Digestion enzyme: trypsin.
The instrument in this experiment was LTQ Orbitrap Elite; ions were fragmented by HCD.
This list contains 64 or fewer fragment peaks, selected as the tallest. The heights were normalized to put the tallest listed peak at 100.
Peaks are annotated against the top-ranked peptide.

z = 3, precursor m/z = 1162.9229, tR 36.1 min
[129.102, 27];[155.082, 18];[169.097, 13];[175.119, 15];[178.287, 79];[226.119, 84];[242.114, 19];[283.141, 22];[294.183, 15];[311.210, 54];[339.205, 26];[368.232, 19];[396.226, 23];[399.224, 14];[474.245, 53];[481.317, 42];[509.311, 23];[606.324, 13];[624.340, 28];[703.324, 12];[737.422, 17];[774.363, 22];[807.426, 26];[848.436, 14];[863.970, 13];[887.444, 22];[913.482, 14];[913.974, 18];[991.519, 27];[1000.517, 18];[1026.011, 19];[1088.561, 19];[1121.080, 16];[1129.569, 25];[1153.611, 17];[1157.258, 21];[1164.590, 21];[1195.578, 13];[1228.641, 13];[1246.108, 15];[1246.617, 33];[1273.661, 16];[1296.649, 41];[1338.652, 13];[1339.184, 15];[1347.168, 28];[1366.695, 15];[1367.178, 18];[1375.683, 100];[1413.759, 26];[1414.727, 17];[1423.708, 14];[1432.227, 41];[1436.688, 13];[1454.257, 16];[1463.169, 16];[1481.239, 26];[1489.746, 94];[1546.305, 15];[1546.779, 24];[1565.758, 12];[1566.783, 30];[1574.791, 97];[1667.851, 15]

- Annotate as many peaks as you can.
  [(155.08, "b2"), (169.10, "internal-PA"), (175.12, "y1"), (226.12, "b3"), (311.21, "a4"), (339.21, "b4"), (368.23, "a5"), (396.23, "b5"), (399.22, "internal-IGID"), (474.25, "y4"), (481.32, "a6"), (509.31, "b6"), (606.32, "b7-H2O"), (624.34, "b7"), (703.32, "y6"), (737.42, "b8"), (774.36, "y7"), (887.44, "y8"), (913.48, "y16^2"), (991.52, "y18^2"), (1000.52, "y9"), (1121.08, "y20^2"), (1129.57, "y10"), (1157.26, "parent-NH3^3"), (1164.59, "y21^2"), (1228.64, "y11"), (1246.11, "y22^2"), (1246.62, "b13"), (1296.65, "y23^2"), (1338.65, "y24-NH3^2"), (1347.17, "y24^2"), (1366.70, "y25-H2O^2"), (1367.18, "y25-NH3^2"), (1375.68, "y25^2"), (1413.76, "y13"), (1423.71, "y26-NH3^2"), (1432.23, "y26^2"), (1481.24, "y27-NH3^2"), (1489.75, "y27^2"), (1546.31, "y28^2"), (1565.76, "y29-H2O^2"), (1574.79, "y29^2")]

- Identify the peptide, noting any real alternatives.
  GPAIGIDLGTTYSC(+57.02)VGVFQHGKVEIIANDQGNR, secure

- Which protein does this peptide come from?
  Heat shock-related 70 kDa protein 2 (Hspa2, P17156), residues 5 to 37; it is shared, with other genes numbering 1.

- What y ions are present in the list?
  y1, y4, y6, y7, y8, y9, y10, y11, y13, y16, y18, y20, y21, y22, y23, y24, y25, y26, y27, y28 and y29.